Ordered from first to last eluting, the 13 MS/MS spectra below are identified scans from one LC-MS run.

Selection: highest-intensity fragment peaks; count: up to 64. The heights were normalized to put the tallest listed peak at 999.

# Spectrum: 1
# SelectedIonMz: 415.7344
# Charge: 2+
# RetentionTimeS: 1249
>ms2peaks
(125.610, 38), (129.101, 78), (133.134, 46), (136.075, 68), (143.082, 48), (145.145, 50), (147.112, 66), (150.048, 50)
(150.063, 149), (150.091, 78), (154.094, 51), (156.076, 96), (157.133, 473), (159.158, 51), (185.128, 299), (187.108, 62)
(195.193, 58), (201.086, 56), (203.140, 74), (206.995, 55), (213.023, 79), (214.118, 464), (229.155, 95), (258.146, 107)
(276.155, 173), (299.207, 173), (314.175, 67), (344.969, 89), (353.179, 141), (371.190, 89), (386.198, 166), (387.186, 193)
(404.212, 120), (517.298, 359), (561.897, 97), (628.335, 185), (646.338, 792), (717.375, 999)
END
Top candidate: LAELQEK, 99%
Matched peaks: [(129.101, "y1-H2O"), (147.112, "y1"), (157.133, "a2"), (185.128, "b2"), (201.086, "internal AE"), (258.146, "y2-H2O"), (276.155, "y2"), (353.179, "internal ELQ-H2O"), (371.190, "internal ELQ"), (386.198, "y3-H2O"), (387.186, "y3-NH3"), (404.212, "y3"), (517.298, "y4"), (628.335, "y5-H2O"), (646.338, "y5"), (717.375, "y6")]

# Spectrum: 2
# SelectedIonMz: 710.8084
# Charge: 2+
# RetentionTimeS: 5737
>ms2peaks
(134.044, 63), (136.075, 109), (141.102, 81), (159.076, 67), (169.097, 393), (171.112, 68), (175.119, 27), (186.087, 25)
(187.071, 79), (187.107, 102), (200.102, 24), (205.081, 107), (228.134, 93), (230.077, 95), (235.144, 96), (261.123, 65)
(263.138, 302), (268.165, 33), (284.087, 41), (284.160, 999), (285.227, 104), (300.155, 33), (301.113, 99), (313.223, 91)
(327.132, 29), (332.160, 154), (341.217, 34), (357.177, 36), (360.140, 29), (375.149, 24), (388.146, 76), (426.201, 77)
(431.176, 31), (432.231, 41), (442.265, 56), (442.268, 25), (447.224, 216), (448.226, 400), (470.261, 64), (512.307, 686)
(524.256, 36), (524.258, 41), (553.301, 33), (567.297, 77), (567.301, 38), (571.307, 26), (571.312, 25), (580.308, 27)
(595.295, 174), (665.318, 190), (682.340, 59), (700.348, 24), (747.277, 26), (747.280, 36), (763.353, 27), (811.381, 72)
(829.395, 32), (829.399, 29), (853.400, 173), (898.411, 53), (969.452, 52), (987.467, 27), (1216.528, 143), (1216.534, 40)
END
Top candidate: GLGLETEESANDAD, 90%
Protein match: Phosphoribosyl-ATP diphosphatase (APY09_07575, A0A0V8RQT3)
Protein's organism: Schaalia odontolytica
Matched peaks: [(134.044, "y1"), (171.112, "b2"), (187.071, "y2-H2O"), (205.081, "y2"), (228.134, "b3"), (313.223, "a4"), (341.217, "b4"), (442.265, "a5"), (470.261, "b5"), (553.301, "b6-H2O"), (571.307, "b6"), (682.340, "b7-H2O"), (700.348, "b7"), (811.381, "b8-H2O"), (829.395, "b8"), (898.411, "b9-H2O"), (969.452, "b10-H2O"), (987.467, "b10"), (1216.534, "b12")]

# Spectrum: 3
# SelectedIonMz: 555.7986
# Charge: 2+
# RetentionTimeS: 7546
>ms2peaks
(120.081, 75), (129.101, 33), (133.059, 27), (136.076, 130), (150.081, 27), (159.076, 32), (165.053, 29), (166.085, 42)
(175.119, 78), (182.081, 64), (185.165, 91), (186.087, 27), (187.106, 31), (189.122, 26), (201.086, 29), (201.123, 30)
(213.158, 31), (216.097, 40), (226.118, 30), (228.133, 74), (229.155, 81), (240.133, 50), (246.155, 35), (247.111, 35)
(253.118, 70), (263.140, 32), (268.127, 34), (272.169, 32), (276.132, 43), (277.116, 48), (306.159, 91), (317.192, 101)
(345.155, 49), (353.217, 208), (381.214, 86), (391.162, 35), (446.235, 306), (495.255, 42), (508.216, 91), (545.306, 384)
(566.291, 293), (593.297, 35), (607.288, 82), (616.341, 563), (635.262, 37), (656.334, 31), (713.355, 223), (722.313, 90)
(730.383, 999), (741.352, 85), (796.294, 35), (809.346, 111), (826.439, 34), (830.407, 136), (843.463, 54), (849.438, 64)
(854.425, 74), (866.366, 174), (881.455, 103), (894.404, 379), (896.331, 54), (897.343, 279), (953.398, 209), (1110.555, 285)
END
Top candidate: (pyro)-QGVINAVEAAR, 99%
Matched peaks: [(175.119, "y1"), (185.165, "internal VI-CO"), (186.087, "internal NA"), (201.086, "internal EA"), (213.158, "internal VI"), (228.133, "internal IN"), (240.133, "a3"), (246.155, "y2"), (268.127, "b3"), (317.192, "y3"), (353.217, "a4"), (381.214, "b4"), (446.235, "y4"), (495.255, "b5"), (545.306, "y5"), (566.291, "b6"), (616.341, "y6"), (713.355, "y7-NH3"), (730.383, "y7"), (826.439, "y8-NH3"), (843.463, "y8")]

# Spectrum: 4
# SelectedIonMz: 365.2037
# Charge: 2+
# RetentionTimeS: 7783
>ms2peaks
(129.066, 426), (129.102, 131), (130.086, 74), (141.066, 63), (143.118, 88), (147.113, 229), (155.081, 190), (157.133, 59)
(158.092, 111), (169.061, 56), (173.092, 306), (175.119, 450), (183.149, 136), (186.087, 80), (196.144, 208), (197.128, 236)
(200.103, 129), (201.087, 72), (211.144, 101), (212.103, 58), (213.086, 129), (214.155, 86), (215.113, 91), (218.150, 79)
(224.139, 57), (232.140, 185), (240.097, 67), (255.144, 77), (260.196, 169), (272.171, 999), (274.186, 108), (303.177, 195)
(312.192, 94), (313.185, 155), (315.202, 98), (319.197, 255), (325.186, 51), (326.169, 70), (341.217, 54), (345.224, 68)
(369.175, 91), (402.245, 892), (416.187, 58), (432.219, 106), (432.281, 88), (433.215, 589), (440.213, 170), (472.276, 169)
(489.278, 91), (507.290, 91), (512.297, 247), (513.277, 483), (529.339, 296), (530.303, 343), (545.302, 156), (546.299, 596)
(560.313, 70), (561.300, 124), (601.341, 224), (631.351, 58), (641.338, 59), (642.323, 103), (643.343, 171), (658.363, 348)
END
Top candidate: AGAQGIGR, 99%
Matched peaks: [(129.066, "b2"), (158.092, "y1-NH3"), (175.119, "y1"), (200.103, "b3"), (215.113, "y2-NH3"), (232.140, "y2"), (345.224, "y3"), (402.245, "y4"), (513.277, "y5-NH3"), (530.303, "y5"), (601.341, "y6"), (641.338, "y7-NH3"), (658.363, "y7")]

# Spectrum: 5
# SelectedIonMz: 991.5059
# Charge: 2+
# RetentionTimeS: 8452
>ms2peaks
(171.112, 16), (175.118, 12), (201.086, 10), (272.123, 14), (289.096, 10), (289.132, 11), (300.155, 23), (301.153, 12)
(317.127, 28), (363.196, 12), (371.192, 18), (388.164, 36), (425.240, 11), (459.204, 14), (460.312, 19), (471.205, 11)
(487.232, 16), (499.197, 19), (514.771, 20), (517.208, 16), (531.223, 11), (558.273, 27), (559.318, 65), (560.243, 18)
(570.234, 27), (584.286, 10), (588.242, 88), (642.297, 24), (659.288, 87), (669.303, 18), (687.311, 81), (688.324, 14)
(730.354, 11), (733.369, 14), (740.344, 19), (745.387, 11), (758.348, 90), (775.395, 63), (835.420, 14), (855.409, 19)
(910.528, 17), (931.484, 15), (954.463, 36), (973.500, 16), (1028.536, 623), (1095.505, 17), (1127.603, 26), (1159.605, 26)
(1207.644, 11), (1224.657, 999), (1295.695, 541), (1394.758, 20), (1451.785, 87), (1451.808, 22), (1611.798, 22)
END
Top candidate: VAEAC(cam)GVAPVPGVSEPVTSR, 99%
Matched peaks: [(171.112, "b2"), (175.118, "y1"), (201.086, "internal AE"), (272.123, "internal AEA"), (289.096, "internal AC(cam)G"), (300.155, "b3"), (317.127, "internal C(cam)GV"), (363.196, "y3"), (371.192, "b4"), (388.164, "internal AC(cam)GV"), (514.771, "y10++"), (531.223, "b5"), (559.318, "y5"), (570.234, "b6-H2O"), (588.242, "b6"), (669.303, "b7-H2O"), (687.311, "b7"), (730.354, "a8"), (740.344, "b8-H2O"), (758.348, "b8"), (775.395, "y7"), (855.409, "b9"), (931.484, "y9"), (954.463, "b10"), (1028.536, "y10"), (1127.603, "y11"), (1224.657, "y12"), (1295.695, "y13"), (1394.758, "y14"), (1451.785, "y15"), (1611.798, "y16")]

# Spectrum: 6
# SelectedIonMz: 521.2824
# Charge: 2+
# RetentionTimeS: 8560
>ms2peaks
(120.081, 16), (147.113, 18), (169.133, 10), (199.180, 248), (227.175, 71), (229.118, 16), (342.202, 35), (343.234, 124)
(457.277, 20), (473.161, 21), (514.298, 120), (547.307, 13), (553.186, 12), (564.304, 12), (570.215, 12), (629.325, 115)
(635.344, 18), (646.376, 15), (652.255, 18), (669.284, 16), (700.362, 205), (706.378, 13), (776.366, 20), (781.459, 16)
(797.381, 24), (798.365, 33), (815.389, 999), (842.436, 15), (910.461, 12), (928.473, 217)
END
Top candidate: LLDADGNPVK, 99%
Matched peaks: [(147.113, "y1"), (199.180, "a2"), (227.175, "b2"), (229.118, "internal LD"), (342.202, "b3"), (343.234, "y3"), (457.277, "y4"), (514.298, "y5"), (629.325, "y6"), (700.362, "y7"), (797.381, "y8-H2O"), (798.365, "y8-NH3"), (815.389, "y8"), (910.461, "y9-H2O"), (928.473, "y9")]

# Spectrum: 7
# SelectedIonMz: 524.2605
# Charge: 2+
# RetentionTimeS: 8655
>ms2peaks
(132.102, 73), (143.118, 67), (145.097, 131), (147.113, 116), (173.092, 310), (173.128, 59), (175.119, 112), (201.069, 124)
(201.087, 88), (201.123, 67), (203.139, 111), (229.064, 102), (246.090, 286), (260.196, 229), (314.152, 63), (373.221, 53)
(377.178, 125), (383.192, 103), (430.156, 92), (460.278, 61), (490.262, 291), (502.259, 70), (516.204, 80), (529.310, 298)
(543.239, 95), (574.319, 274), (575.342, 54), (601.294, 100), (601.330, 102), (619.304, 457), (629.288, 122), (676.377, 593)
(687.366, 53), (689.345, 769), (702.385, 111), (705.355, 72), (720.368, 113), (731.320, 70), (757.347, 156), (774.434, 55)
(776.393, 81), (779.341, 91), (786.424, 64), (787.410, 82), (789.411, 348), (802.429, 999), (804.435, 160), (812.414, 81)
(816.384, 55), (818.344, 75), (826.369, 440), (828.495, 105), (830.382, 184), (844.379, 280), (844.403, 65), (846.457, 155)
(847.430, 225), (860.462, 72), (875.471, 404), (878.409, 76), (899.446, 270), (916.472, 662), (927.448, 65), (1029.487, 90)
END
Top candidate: MNIDNAEIK, 99%
Protein match: LacI family transcriptional regulator (APY09_04765, A0A0V8S001)
Protein's organism: Schaalia odontolytica
Matched peaks: [(147.113, "y1"), (229.064, "b2-NH3"), (246.090, "b2"), (260.196, "y2"), (430.156, "internal DNAE"), (460.278, "y4"), (574.319, "y5"), (689.345, "y6"), (802.429, "y7"), (899.446, "y8-NH3"), (916.472, "y8")]

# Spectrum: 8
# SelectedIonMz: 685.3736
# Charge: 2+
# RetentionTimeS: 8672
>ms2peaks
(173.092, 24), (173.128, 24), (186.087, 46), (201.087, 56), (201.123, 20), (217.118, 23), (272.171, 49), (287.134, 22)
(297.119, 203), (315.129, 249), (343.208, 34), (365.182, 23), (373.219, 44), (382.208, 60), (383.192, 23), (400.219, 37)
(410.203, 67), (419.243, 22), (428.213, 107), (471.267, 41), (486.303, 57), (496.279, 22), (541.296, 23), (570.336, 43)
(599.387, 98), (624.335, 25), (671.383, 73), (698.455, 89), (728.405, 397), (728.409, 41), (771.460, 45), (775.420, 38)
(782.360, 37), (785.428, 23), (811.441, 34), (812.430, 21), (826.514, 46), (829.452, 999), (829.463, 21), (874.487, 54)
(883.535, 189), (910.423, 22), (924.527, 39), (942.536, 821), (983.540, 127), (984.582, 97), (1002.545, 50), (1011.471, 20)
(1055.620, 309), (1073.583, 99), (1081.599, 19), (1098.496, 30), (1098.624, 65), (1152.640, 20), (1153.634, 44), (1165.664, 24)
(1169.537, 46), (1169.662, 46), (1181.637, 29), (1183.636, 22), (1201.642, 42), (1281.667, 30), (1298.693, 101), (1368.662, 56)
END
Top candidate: EGQIITGTVQAPR, 90%
Matched peaks: [(173.128, "internal TV-CO"), (186.087, "internal GQ"), (201.123, "internal TV"), (272.171, "y2"), (287.134, "a3"), (297.119, "b3-H2O"), (315.129, "b3"), (343.208, "y3"), (400.219, "a4"), (410.203, "b4-H2O"), (428.213, "b4"), (471.267, "y4"), (541.296, "b5"), (570.336, "y5"), (624.335, "b6-H2O"), (671.383, "y6"), (728.405, "y7"), (811.441, "y8-H2O"), (812.430, "y8-NH3"), (829.452, "y8"), (924.527, "y9-H2O"), (942.536, "y9"), (1055.620, "y10"), (1165.664, "y11-H2O")]

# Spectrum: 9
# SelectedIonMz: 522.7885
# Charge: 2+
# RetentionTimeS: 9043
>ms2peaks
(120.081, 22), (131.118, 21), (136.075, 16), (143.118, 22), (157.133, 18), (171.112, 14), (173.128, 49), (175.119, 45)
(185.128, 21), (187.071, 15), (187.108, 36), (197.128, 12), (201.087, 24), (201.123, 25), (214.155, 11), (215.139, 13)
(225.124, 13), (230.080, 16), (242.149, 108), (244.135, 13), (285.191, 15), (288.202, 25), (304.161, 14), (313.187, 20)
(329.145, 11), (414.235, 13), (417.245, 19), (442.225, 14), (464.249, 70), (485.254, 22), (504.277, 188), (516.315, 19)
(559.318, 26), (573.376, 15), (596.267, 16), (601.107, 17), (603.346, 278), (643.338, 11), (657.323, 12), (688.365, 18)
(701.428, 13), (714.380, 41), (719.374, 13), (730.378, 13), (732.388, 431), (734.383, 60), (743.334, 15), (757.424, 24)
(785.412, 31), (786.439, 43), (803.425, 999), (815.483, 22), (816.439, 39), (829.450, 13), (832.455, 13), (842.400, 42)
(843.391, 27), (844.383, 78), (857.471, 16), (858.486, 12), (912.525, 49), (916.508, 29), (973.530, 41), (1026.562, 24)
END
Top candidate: AGIAEVSIER, 99%
Protein match: Small ribosomal subunit protein uS3 (rpsC, A0A2I1I1Q6)
Protein's organism: Schaalia odontolytica
Matched peaks: [(143.118, "internal GI-CO"), (157.133, "internal IA-CO"), (171.112, "internal GI"), (173.128, "internal SI-CO"), (175.119, "y1"), (185.128, "internal IA"), (187.108, "internal VS"), (201.087, "internal AE"), (201.123, "internal SI"), (214.155, "a3"), (242.149, "b3"), (285.191, "a4"), (304.161, "y2"), (313.187, "b4"), (414.235, "a5"), (417.245, "y3"), (442.225, "b5"), (504.277, "y4"), (603.346, "y5"), (714.380, "y6-H2O"), (732.388, "y6"), (785.412, "y7-H2O"), (803.425, "y7"), (916.508, "y8"), (973.530, "y9")]

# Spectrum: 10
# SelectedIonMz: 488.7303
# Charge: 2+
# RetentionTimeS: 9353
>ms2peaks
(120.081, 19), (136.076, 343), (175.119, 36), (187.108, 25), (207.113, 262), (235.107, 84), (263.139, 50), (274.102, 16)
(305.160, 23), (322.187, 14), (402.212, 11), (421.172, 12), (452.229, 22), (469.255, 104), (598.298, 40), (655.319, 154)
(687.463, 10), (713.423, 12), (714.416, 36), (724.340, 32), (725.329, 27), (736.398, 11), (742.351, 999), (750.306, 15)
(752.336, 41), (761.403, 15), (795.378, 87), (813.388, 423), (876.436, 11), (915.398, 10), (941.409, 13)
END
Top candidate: YASGEFFR, 99%
Matched peaks: [(120.081, "immonium F"), (136.076, "immonium Y"), (175.119, "y1"), (207.113, "a2"), (235.107, "b2"), (274.102, "internal SGE"), (305.160, "y2-NH3"), (322.187, "y2"), (421.172, "internal SGEF"), (452.229, "y3-NH3"), (469.255, "y3"), (598.298, "y4"), (655.319, "y5"), (724.340, "y6-H2O"), (725.329, "y6-NH3"), (742.351, "y6"), (795.378, "y7-H2O"), (813.388, "y7")]

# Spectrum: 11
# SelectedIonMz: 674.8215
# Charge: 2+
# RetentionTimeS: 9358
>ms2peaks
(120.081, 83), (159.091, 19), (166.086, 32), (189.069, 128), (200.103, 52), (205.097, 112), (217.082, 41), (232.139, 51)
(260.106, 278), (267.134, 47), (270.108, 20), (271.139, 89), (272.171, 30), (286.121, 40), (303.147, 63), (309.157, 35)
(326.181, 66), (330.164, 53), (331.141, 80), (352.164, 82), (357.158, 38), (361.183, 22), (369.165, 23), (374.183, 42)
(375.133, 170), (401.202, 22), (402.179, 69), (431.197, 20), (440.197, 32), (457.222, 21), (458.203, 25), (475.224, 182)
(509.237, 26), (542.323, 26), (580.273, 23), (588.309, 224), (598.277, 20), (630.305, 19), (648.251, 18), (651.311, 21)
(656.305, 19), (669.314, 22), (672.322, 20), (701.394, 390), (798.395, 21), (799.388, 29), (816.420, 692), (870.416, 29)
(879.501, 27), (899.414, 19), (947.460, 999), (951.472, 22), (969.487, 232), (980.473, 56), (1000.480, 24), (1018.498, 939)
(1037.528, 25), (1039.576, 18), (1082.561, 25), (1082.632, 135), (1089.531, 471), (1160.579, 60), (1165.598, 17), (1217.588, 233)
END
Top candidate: MGAAAMDLINEGR, 99%
Protein match: Phosphoenolpyruvate carboxykinase [GTP] (pckG, A0A0V8RYG4)
Protein's organism: Schaalia odontolytica
Matched peaks: [(189.069, "b2"), (200.103, "internal GAA"), (232.139, "y2"), (260.106, "b3"), (271.139, "internal GAAA"), (303.147, "a4"), (331.141, "b4"), (361.183, "y3"), (374.183, "a5"), (402.179, "b5"), (431.197, "internal AMDL"), (458.203, "y4-NH3"), (475.224, "y4"), (588.309, "y5"), (648.251, "b7"), (701.394, "y6"), (799.388, "y7-NH3"), (816.420, "y7"), (947.460, "y8"), (1000.480, "y9-H2O"), (1018.498, "y9"), (1089.531, "y10"), (1160.579, "y11"), (1217.588, "y12")]

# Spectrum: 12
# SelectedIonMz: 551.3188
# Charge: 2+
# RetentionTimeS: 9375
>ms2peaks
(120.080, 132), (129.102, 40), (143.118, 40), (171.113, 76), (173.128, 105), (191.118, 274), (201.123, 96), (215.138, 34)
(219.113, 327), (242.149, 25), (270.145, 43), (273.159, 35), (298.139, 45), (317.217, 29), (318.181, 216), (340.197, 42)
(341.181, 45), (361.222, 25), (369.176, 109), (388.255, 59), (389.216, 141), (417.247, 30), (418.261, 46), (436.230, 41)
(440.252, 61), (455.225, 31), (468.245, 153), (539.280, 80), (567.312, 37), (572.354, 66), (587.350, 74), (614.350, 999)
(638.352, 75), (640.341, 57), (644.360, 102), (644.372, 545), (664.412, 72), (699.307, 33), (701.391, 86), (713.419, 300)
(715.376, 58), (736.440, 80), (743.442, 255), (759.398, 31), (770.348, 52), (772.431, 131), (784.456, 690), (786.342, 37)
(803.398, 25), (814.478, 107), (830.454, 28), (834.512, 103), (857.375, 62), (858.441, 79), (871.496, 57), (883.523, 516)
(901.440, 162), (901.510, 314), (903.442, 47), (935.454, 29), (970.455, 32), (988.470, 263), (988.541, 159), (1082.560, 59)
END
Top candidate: AFVAVPEAAVK, 99%
Protein match: Phosphoribosylformylglycinamidine synthase subunit PurL (purL, A0A2I1HY97)
Protein's organism: Schaalia odontolytica
Matched peaks: [(120.080, "immonium F"), (129.102, "y1-H2O"), (143.118, "internal VA-CO"), (171.113, "internal VA"), (191.118, "a2"), (219.113, "b2"), (242.149, "internal AAV"), (298.139, "internal PEA"), (317.217, "y3"), (318.181, "b3"), (361.222, "a4"), (369.176, "internal PEAA"), (388.255, "y4"), (389.216, "b4"), (417.247, "internal FVAV"), (468.245, "internal PEAAV"), (614.350, "y6"), (713.419, "y7"), (784.456, "y8"), (883.523, "y9")]

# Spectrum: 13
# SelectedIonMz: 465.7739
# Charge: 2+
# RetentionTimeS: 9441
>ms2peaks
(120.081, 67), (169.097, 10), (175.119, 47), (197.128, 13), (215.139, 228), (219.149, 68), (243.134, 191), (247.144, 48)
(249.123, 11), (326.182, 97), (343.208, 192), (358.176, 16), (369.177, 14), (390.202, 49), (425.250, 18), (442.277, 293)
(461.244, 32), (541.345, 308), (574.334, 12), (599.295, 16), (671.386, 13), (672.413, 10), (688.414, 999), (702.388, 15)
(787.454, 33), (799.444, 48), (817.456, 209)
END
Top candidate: LEFVVPAR, 99%
Matched peaks: [(120.081, "immonium F"), (169.097, "internal PA"), (175.119, "y1"), (197.128, "internal VP"), (215.139, "a2"), (219.149, "internal FV-CO"), (243.134, "b2"), (247.144, "internal FV"), (326.182, "y3-NH3"), (343.208, "y3"), (390.202, "b3"), (425.250, "y4-NH3"), (442.277, "y4"), (541.345, "y5"), (671.386, "y6-NH3"), (688.414, "y6"), (799.444, "y7-H2O"), (817.456, "y7")]

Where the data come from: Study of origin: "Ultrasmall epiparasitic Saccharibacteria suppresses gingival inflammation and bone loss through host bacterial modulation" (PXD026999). Organism: Schaalia odontolytica. The study asks how association with the ultrasmall epibiont Saccharibacteria (TM7) changes its host bacterium Schaalia odontolytica XH001 and its ability to induce periodontal inflammation. Cell wall proteomes of XH001 cultures with and without the TM7 epibiont (5 biological replicates each) were compared by nanoLC-MS/MS. Cells grown 24 h in BHI; SDS boiling, freeze-thaw and washes to purify cell walls; mutanolysin release of cell wall proteins; FASP trypsin digestion; C18 cleanup; nanoLC-MS/MS on Orbitrap Fusion. The sample: material: cell wall; medium: brain heart infusion (BHI) broth; time: 24 h growth; extract: mutanolysin-released cell wall proteins. Proteins were cut into peptides with trypsin. Acquired on Orbitrap Fusion.